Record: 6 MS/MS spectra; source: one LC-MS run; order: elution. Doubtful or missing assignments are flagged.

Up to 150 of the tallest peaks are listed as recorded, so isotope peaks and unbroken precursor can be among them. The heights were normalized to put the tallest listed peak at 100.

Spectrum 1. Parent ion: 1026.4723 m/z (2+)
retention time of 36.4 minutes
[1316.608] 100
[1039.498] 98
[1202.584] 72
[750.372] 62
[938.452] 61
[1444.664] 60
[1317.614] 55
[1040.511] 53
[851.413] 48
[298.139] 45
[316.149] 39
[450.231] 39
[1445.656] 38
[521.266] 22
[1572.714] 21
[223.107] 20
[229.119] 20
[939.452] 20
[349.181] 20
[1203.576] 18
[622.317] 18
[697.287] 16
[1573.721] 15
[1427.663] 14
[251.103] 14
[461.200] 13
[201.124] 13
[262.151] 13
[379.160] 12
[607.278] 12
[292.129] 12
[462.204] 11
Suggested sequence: DISYQQNYTSTGATATSSR at M+1 [99%]
Mods: none
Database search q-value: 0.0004
Observed mass: 2050.930 Da (M+1 peak)
Identified fragments: [(262.151, "y(2)"), (349.181, "y(3)"), (450.231, "y(4)"), (521.266, "y(5)"), (622.317, "y(6)"), (750.372, "y(8)"), (851.413, "y(9)"), (938.452, "y(10)"), (1039.498, "y(11)"), (1316.608, "y(13)"), (1444.664, "y(14)"), (1572.714, "y(15)"), (229.119, "b(2)"), (316.149, "b(3)"), (607.278, "b(5)"), (298.139, "b(3)-H2O"), (461.200, "b(4)-H2O"), (201.124, "a(2)"), (223.107, "SY-CO internal"), (251.103, "SY internal"), (292.129, "YQ internal"), (379.160, "SYQ internal"), (939.452, "y(10) isotope"), (1317.614, "y(13) isotope"), (1445.656, "y(14) isotope"), (1573.721, "y(15) isotope")]

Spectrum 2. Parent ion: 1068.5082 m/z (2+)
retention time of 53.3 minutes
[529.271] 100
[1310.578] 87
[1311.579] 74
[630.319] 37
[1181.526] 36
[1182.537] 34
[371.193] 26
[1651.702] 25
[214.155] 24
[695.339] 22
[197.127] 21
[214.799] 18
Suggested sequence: QLEINNIEYQEMTPEQR at M+1 [90%]
Mods: none
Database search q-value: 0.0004
Observed mass: 2135.002 Da (M+1 peak)
Identified fragments: [(529.271, "y(4)"), (630.319, "y(5)"), (1181.526, "y(9)"), (1310.578, "y(10)"), (371.193, "b(3)"), (695.339, "b(6)-NH3"), (214.155, "a(2)"), (1182.537, "y(9) isotope"), (1311.579, "y(10) isotope")]

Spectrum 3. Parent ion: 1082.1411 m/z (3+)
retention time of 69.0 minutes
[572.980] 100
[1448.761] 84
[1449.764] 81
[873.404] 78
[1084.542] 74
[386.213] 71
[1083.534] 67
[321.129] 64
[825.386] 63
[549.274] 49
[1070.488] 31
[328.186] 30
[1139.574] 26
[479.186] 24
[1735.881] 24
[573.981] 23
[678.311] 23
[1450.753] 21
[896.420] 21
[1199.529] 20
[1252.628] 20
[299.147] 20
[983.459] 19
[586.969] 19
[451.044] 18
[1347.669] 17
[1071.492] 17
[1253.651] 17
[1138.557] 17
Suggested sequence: NSNYPIEQDQFETSDYLESSAFEYPGGR at M+1 [90%]
Mods: none
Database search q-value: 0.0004
Observed mass: 3243.401 Da (M+1 peak)
Identified fragments: [(386.213, "y(4)"), (549.274, "y(5)"), (678.311, "y(6)"), (825.386, "y(7)"), (896.420, "y(8)"), (983.459, "y(9)"), (1070.488, "y(10)"), (1199.529, "y(11)"), (479.186, "b(4)"), (1071.492, "y(10) isotope")]

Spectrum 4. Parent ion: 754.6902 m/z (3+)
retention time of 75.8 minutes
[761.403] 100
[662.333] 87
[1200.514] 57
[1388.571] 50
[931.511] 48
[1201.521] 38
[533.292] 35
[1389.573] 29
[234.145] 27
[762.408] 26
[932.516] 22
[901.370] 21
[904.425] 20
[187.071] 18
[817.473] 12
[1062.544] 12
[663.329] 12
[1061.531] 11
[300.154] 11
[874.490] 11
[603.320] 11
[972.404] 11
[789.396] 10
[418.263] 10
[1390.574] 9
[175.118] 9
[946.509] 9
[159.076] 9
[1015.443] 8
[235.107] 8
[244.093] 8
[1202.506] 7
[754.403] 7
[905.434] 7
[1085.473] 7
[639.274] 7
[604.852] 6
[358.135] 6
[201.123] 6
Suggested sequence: DQNIEESEADLLDWTNNVR at M+1 [85%]
Mods: none
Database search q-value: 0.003
Observed mass: 2261.049 Da (M+1 peak)
Identified fragments: [(175.118, "y(1)"), (603.320, "y(5)"), (789.396, "y(6)"), (904.425, "y(7)"), (244.093, "b(2)"), (358.135, "b(3)"), (905.434, "y(7) isotope")]

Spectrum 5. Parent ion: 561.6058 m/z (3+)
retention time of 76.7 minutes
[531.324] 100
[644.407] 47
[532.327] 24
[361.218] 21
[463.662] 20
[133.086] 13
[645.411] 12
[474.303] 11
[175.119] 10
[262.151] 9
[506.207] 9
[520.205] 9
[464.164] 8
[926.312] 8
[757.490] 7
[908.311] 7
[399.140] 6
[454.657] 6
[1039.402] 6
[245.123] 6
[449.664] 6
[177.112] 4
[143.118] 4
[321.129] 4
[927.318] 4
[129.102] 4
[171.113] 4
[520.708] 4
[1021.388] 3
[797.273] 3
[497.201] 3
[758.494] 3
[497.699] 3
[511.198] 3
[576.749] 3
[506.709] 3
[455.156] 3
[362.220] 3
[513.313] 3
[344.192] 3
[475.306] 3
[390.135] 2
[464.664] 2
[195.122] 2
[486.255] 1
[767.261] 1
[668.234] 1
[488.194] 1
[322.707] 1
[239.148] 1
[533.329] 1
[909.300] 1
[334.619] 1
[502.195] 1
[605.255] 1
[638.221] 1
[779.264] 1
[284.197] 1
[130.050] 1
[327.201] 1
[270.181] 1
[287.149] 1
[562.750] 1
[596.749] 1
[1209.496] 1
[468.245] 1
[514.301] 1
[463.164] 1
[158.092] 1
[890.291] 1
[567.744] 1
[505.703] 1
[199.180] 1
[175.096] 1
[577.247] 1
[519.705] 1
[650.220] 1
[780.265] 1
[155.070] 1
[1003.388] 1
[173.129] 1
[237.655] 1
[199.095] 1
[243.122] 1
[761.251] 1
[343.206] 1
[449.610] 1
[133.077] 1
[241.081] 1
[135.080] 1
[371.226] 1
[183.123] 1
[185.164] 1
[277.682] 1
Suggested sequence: EEQGTMSEFIELLR at M+1 [40%]
Observed mass: 1681.796 Da (M+1 peak)
Identified fragments: [(175.119, "y(1)"), (1039.402, "b(9)"), (158.092, "y(1)-NH3"), (513.313, "y(4)-NH3"), (241.081, "b(2)-H2O"), (1021.388, "b(9)-H2O")]

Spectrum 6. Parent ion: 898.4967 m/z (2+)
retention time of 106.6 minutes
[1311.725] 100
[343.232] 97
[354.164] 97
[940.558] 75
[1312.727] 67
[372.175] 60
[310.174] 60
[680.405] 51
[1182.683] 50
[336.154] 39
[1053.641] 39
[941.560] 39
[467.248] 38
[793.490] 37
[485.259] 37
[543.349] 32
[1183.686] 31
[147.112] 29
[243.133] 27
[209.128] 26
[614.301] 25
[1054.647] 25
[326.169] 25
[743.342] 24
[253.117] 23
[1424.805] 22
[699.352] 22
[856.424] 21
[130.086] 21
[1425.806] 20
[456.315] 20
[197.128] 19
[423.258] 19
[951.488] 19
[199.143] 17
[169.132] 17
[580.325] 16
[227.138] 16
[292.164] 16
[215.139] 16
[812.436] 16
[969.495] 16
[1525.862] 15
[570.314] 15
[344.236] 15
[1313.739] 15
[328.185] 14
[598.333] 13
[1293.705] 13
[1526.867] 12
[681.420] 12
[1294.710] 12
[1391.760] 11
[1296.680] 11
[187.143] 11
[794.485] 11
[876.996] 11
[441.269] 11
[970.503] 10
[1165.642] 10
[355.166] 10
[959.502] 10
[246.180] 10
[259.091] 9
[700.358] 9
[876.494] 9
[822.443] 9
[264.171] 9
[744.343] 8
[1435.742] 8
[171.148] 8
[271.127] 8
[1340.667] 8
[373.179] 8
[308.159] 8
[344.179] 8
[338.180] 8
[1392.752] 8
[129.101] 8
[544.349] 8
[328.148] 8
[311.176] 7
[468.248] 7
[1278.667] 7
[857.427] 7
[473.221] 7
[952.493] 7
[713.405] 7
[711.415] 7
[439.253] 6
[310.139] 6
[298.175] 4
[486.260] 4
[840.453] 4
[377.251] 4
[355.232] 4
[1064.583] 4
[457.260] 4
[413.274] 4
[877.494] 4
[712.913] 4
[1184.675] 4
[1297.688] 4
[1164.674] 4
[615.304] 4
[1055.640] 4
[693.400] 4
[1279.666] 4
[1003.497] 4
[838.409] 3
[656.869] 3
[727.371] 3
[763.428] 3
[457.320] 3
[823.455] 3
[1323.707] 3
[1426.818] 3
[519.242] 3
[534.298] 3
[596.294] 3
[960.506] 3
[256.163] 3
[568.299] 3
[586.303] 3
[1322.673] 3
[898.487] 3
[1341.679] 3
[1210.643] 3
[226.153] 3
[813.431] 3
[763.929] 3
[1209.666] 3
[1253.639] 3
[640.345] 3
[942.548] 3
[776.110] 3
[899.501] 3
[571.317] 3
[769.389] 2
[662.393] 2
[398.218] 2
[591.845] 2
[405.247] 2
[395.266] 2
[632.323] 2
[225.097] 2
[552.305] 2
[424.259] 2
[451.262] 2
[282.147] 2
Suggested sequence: TIKEHKVVYEAHNVK at M+1 [20%] / AVLTIKENERAM[+15.9949]LYK at M+1 [5%]
More than one sequence is compatible with the scan.
Observed mass: 1794.979 Da (M+1 peak)
Identified fragments for the leading candidate: [(147.112, "y(1)"), (246.180, "y(2)"), (1323.707, "y(11)"), (215.139, "b(2)"), (343.232, "b(3)"), (129.101, "y(1)-H2O"), (130.086, "y(1)-NH3"), (197.128, "b(2)-H2O"), (1209.666, "b(10)-H2O"), (1210.643, "b(10)-NH3"), (187.143, "a(2)"), (344.236, "b(3) isotope")]

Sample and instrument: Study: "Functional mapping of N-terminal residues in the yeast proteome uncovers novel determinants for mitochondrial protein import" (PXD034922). The sample was obtained from Saccharomyces cerevisiae. Experimental condition: strain: BY4741; material: cells; genotype: NAT3-protein A tagged; treatment: bait Nat3p (NatB); extract: IgG affinity purification of translating ribosomes (sel-TRAP). The digest was prepared with trypsin. Instrument: Q Exactive, HCD.